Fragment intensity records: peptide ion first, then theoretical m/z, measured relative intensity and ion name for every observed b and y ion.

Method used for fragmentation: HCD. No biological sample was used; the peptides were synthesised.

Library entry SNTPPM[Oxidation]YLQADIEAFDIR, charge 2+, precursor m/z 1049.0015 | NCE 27
175.119 | 2 [y1+]; 202.082 | 2 [b2+]; 288.203 | 10 [y2+]; 303.130 | 3 [b3+];
403.230 | 3 [y3+]; 550.298 | 1 [y4+]; 621.336 | 3 [y5+]; 644.271 | 1 [b6+];
750.378 | 3 [y6+]; 807.334 | 2 [b7+]; 849.414 | 4 [y14++]; 863.462 | 4 [y7+];
897.940 | 100 [y15++]; 920.418 | 3 [b8+]; 948.464 | 12 [y16++]; 978.489 | 4 [y8+];
1048.477 | 4 [b9+]; 1049.526 | 14 [y9+]; 1177.585 | 10 [y10+]; 1234.541 | 1 [b11+];
1290.669 | 6 [y11+]; 1347.625 | 1 [b12+]; 1453.732 | 4 [y12+]; 1600.768 | 1 [y13+];
1697.820 | 6 [y14+]; 1794.873 | 1 [y15+]

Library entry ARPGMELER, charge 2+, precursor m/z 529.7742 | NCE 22
175.119 | 98 [y1+]; 228.146 | 80 [b2+]; 416.205 | 41 [y7++]; 417.246 | 30 [y3+];
642.303 | 37 [b6+]; 831.403 | 100 [y7+]; 884.429 | 67 [b8+]

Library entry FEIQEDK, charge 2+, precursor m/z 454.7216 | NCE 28
147.113 | 20 [y1+]; 262.140 | 11 [y2+]; 277.118 | 46 [b2+]; 390.202 | 5 [b3+];
391.182 | 6 [y3+]; 519.241 | 14 [y4+]; 632.325 | 100 [y5+]; 761.368 | 36 [y6+]

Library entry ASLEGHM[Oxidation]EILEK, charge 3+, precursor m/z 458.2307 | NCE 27
147.113 | 16 [y1+]; 159.076 | 32 [b2+]; 272.160 | 1 [b3+]; 276.155 | 12 [y2+];
298.145 | 1 [b6++]; 389.239 | 11 [y3+]; 389.704 | 1 [y6++]; 401.203 | 1 [b4+];
436.184 | 1 [b8++]; 458.225 | 20 [b5+]; 458.234 | 20 [y7++]; 486.745 | 52 [y8++];
502.324 | 5 [y4+]; 549.268 | 1 [b10++]; 551.266 | 60 [y9++]; 607.808 | 100 [y10++];
631.366 | 5 [y5+]; 651.324 | 73 [y11++]; 778.401 | 8 [y6+]; 871.361 | 1 [b8+];
915.460 | 2 [y7+]; 972.482 | 8 [y8+]; 984.445 | 1 [b9+]; 1097.530 | 1 [b10+];
1101.525 | 3 [y9+]

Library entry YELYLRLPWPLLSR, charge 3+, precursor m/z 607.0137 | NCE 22
175.119 | 1 [y1+]; 262.151 | 1 [y2+]; 293.113 | 56 [b2+]; 293.190 | 24 [y5++];
375.235 | 2 [y3+]; 406.197 | 11 [b3+]; 419.727 | 2 [b6++]; 434.756 | 5 [y7++];
476.269 | 4 [b7++]; 488.319 | 3 [y4+]; 491.298 | 1 [y8++]; 524.795 | 6 [b8++];
569.261 | 2 [b4+]; 569.348 | 6 [y9++]; 585.372 | 31 [y5+]; 617.835 | 12 [b9++];
625.890 | 20 [y10++]; 666.361 | 2 [b10++]; 682.345 | 1 [b5+]; 707.422 | 40 [y11++];
722.903 | 1 [b11++]; 763.964 | 100 [y12++]; 771.451 | 2 [y6+]; 779.445 | 1 [b12++];
828.485 | 10 [y13++]; 838.446 | 1 [b6+]; 868.504 | 3 [y7+]; 951.530 | 3 [b7+];
981.588 | 1 [y8+]; 1234.662 | 4 [b9+]

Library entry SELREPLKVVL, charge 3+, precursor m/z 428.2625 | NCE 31
132.102 | 100 [y1+]; 217.082 | 83 [b2+]; 231.170 | 42 [y2+]; 243.637 | 5 [b4++];
334.739 | 8 [y6++]; 458.334 | 20 [y4+]; 477.274 | 7 [b8++]; 486.267 | 27 [b4+];
526.809 | 60 [b9++]; 533.853 | 42 [y9++]; 571.418 | 9 [y5+]; 576.343 | 14 [b10++];
615.310 | 42 [b5+]; 668.471 | 8 [y6+]; 825.446 | 91 [b7+]; 953.541 | 36 [b8+]

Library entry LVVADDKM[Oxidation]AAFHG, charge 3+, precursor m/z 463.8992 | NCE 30
213.098 | 62 [y2+]; 213.160 | 64 [b2+]; 312.228 | 4 [b3+]; 360.167 | 14 [y3+];
383.265 | 1 [b4+]; 389.189 | 12 [y7++]; 431.204 | 10 [y4+]; 446.703 | 29 [y8++];
502.241 | 17 [y5+]; 504.216 | 30 [y9++]; 539.735 | 75 [y10++]; 589.269 | 100 [y11++];
638.803 | 14 [y12++]; 649.276 | 18 [y6+]; 777.371 | 6 [y7+]; 892.398 | 5 [y8+];
1007.425 | 10 [y9+]; 1078.462 | 8 [y10+]

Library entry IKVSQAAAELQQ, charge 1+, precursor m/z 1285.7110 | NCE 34
147.076 | 12 [y1+]; 242.186 | 31 [b2+]; 275.135 | 18 [y2+]; 341.255 | 32 [b3+];
388.219 | 8 [y3+]; 556.345 | 20 [b5+]; 588.299 | 7 [y5+]; 627.382 | 46 [b6+];
698.420 | 65 [b7+]; 769.457 | 73 [b8+]; 898.499 | 100 [b9+]; 1011.583 | 53 [b10+];
1139.642 | 29 [b11+]

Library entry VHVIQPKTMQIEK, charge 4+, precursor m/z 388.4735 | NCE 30
147.113 | 48 [y1+]; 237.135 | 94 [b2+]; 276.155 | 29 [y2+]; 336.203 | 91 [b3+];
388.218 | 100 [b10+++]; 389.239 | 35 [y3+]; 439.244 | 4 [y7++]; 449.287 | 28 [b4+];
452.274 | 9 [b8++]; 487.771 | 12 [y8++]; 517.298 | 8 [y4+]; 577.346 | 17 [b5+];
749.386 | 15 [y6+]

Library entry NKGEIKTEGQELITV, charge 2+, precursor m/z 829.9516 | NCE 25
118.086 | 1 [y1+]; 219.134 | 15 [y2+]; 243.145 | 8 [b2+]; 332.218 | 4 [y3+];
429.209 | 7 [b4+]; 445.302 | 1 [y4+]; 542.293 | 17 [b5+]; 607.804 | 17 [b11++];
664.346 | 75 [b12++]; 670.388 | 5 [b6+]; 720.888 | 100 [b13++]; 771.412 | 42 [b14++];
772.930 | 1 [y14++]; 900.479 | 6 [b8+]; 957.500 | 1 [b9+]; 989.515 | 1 [y9+];
1085.559 | 8 [b10+]; 1117.610 | 4 [y10+]; 1214.601 | 5 [b11+]; 1230.694 | 3 [y11+];
1327.685 | 8 [b12+]; 1416.758 | 5 [y13+]; 1440.769 | 7 [b13+]